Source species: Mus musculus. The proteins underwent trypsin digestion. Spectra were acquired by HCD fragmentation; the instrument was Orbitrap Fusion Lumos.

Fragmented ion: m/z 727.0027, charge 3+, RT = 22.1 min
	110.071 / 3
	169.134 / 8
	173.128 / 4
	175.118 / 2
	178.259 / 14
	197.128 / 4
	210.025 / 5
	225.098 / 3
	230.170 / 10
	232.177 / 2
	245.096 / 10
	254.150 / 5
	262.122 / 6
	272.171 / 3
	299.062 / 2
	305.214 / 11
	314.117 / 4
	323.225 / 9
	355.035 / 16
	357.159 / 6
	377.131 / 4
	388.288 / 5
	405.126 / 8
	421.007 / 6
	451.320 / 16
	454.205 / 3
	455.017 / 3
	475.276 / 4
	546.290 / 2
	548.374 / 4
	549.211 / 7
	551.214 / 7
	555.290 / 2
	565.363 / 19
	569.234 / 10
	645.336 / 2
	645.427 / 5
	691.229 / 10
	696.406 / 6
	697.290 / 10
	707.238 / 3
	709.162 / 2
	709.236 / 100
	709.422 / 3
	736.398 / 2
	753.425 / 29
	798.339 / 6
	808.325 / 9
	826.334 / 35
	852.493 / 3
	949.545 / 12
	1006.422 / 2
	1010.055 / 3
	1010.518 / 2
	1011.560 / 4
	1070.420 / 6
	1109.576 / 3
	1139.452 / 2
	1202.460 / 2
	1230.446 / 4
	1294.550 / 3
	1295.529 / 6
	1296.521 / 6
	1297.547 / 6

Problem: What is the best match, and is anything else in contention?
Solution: HSQTDQEPM[Oxidation]C[Carbamidomethyl]PVGMNK[TMTpro] (confidence 85%); HSQTDQEP[Oxidation]MC[Carbamidomethyl]PVGMNK[TMTpro] (confidence 15%)

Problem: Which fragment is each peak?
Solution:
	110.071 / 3 imm(H)
	169.134 / 8 ?
	173.128 / 4 ?
	175.118 / 2 ?
	178.259 / 14 ?
	197.128 / 4 ?
	210.025 / 5 ?
	225.098 / 3 b2
	230.170 / 10 ?
	232.177 / 2 ?
	245.096 / 10 ?
	254.150 / 5 int. PVG
	262.122 / 6 ?
	272.171 / 3 ?
	299.062 / 2 ?
	305.214 / 11 cleaved tag
	314.117 / 4 ?
	323.225 / 9 ?
	355.035 / 16 ?
	357.159 / 6 int. C[Carbamidomethyl]PV
	377.131 / 4 ?
	388.288 / 5 ?
	405.126 / 8 int. PM[Oxidation]C[Carbamidomethyl]
	421.007 / 6 ?
	451.320 / 16 y1
	454.205 / 3 b4
	455.017 / 3 ?
	475.276 / 4 y6 2+
	546.290 / 2 ?
	548.374 / 4 ?
	549.211 / 7 ?
	551.214 / 7 ?
	555.290 / 2 y7 2+
	565.363 / 19 y2
	569.234 / 10 b5
	645.336 / 2 ?
	645.427 / 5 ?
	691.229 / 10 ?
	696.406 / 6 y3
	697.290 / 10 b6
	707.238 / 3 ?
	709.162 / 2 ?
	709.236 / 100 ?
	709.422 / 3 ?
	736.398 / 2 y4-NH3
	753.425 / 29 y4
	798.339 / 6 a7
	808.325 / 9 b7-H2O
	826.334 / 35 b7
	852.493 / 3 y5
	949.545 / 12 y6
	1006.422 / 2 b9-CH4SO
	1010.055 / 3 ?
	1010.518 / 2 ?
	1011.560 / 4 ?
	1070.420 / 6 b9
	1109.576 / 3 y7
	1139.452 / 2 ?
	1202.460 / 2 a10
	1230.446 / 4 b10
	1294.550 / 3 ?
	1295.529 / 6 ?
	1296.521 / 6 ?
	1297.547 / 6 ?

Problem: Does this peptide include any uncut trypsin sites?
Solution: Zero missed sites.